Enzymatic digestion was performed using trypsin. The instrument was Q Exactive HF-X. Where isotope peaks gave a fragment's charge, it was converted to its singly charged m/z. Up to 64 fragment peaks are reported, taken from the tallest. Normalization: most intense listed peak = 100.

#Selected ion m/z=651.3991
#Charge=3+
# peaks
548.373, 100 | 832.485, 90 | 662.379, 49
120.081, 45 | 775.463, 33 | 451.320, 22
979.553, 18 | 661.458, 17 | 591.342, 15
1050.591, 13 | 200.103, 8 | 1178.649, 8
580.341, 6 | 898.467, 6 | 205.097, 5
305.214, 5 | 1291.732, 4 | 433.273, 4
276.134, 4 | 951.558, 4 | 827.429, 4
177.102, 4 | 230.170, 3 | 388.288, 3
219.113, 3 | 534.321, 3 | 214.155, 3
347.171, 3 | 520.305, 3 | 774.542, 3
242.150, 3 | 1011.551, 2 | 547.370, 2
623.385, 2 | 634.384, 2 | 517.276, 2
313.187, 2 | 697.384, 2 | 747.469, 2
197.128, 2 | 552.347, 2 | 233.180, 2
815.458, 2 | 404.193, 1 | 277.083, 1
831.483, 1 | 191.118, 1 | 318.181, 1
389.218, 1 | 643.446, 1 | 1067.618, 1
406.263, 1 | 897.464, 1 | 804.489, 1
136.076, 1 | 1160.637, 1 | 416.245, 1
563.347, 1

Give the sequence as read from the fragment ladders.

The precursor ion at m/z 651.3991 carries charge 3+, so its neutral mass is 1951.175 Da.

Reading the y ions from the C-terminus, with water plus a proton (19.018) as the start:
y1 451.320: +432.302 = K(+304.21)
y2 548.373: +97.053 = P
y3 661.458: +113.085 = L/I
y4 774.542: +113.084 = L/I
The gap from the last y ion to the whole peptide (MH+) is 1177.64, which corresponds to residues not identified by this step

b ions: N-terminus first, starting mass one proton (1.007):
b1 406.263: +405.256 = T with the terminal +304.21
b2 520.305: +114.042 = N
b3 591.342: +71.037 = A
b4 662.379: +71.037 = A
b5 775.463: +113.084 = L/I
b6 832.485: +57.022 = G
b7 979.553: +147.068 = F
b8 1050.591: +71.038 = A
b9 1178.649: +128.058 = Q
b10 1291.732: +113.083 = L/I
Last b ion to MH+ minus water: 642.44 = residues not identified by this step

The match is the peptide [TMTpro]-TNAALGFAQILPK[TMTpro]. Its calculated mass is 1951.175 Da. Telling L from I takes more than these masses.

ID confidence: 0.99
Fragment assignments:
451.32 y1
548.37 y2
661.46 y3
774.54 y4
406.26 b1
520.31 b2
591.34 b3
662.38 b4
775.46 b5
832.49 b6
979.55 b7
1050.59 b8
1178.65 b9
1291.73 b10
643.45 y3-H2O
552.35 y7-NH3++
815.46 b6-NH3
1160.64 b9-H2O
563.35 a3
634.38 a4
747.47 a5
804.49 a6
951.56 a7
177.10 int. GF-CO
191.12 int. FA-CO
200.10 int. AQ
205.10 int. GF
214.16 int. QI-CO
219.11 int. FA
242.15 int. QI
276.13 int. GFA
313.19 int. AQI
318.18 int. LGF
347.17 int. FAQ
389.22 int. ALGF
404.19 int. GFAQ
120.08 imm F
305.21 tag ion